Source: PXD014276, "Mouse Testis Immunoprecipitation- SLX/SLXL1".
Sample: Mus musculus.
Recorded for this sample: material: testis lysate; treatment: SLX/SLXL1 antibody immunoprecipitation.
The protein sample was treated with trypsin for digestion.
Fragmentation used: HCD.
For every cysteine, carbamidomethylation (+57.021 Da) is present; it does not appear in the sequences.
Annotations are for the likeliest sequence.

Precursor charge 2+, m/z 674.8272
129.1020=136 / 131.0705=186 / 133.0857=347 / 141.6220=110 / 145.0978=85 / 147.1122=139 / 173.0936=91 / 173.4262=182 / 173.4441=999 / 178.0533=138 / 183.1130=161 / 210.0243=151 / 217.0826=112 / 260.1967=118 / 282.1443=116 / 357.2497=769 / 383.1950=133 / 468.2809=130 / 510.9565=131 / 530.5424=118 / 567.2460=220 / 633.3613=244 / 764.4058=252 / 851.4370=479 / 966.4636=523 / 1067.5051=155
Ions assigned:
* 129.1020 = y1-H2O+
* 145.0978 = int AT-CO
* 147.1122 = y1+
* 173.0936 = int AT
* 183.1130 = a2+
* 217.0826 = int TD
* 260.1967 = y2+
* 282.1443 = b3+
* 357.2497 = y3+
* 383.1950 = b4+
* 468.2809 = y4-H2O+
* 567.2460 = b6-H2O+
* 633.3613 = y5+
* 764.4058 = y6+
* 851.4370 = y7+
* 966.4636 = y8+
* 1067.5051 = y9+
Candidates, best first:
#1 [-17.0265]-QVATDSMFEPLK [99%]
Theoretical neutral mass: 1347.6381 Da
Intensity explained: 62%
Backbone bonds with an ion: 8 of 11
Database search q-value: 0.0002
Protein: Dynein axonemal heavy chain 17 (Dnah17, Q69Z23)
Position in protein: 1133-1144
Species: Mus musculus
Measured neutral mass: 1347.640 Da
Residues the ladder does not order: Q1-A3, F8-E9